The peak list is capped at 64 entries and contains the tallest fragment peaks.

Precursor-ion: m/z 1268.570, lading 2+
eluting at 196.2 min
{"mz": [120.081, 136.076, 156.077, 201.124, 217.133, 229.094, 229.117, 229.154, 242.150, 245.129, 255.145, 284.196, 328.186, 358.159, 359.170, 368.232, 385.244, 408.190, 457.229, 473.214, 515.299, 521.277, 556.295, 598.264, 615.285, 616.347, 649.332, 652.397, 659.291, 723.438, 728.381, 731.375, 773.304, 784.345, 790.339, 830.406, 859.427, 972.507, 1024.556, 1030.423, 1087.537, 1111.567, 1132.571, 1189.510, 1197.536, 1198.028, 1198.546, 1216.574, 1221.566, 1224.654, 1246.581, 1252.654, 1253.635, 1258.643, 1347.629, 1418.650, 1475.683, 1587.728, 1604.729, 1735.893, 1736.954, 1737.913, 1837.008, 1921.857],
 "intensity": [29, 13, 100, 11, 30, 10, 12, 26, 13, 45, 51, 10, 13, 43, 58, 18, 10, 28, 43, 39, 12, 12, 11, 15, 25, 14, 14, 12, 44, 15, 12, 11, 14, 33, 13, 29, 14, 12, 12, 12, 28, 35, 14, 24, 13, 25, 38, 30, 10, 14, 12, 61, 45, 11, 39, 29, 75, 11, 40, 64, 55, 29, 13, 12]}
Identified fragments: 156.077 = y1, 255.145 = y2, 368.232 = y3, 515.299 = y4, 616.347 = y5, 731.375 = y6, 859.427 = y7, 972.507 = y8, 1087.537 = y9, 1216.574 = y10, 1347.629 = y11, 1418.650 = y12, 1475.683 = y13, 1604.729 = y14, 1921.857 = y16, 1197.536 = y20²⁺, 615.285 = b6, 1189.510 = b11, 1587.728 = y14-NH3, 598.264 = b6-NH3, 784.345 = b7-NH3, 358.159 = EDL internal, 359.170 = PFN internal, 473.214 = PFNN internal, 659.291 = PFNNW internal, 790.339 = PFNNWM internal, 120.081 = F immonium, 1198.028 = y20²⁺ iso1
Candidate peptides:
  AAPFNNWMEGAMEDLQDTFIVH (99%)
Mods: none
Chemical formula: C113H162N28O35S2
Source protein: Alpha-actinin-1 (ACTN1, P12814)
Species: Homo sapiens
Observed mass: 2535.125 Da
Stretches of unproven order: P3-N6, W7-M8

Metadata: Derived from Homo sapiens. Sample conditions: strain: RPE-1; material: cells. The experiment used HCD for fragmentation.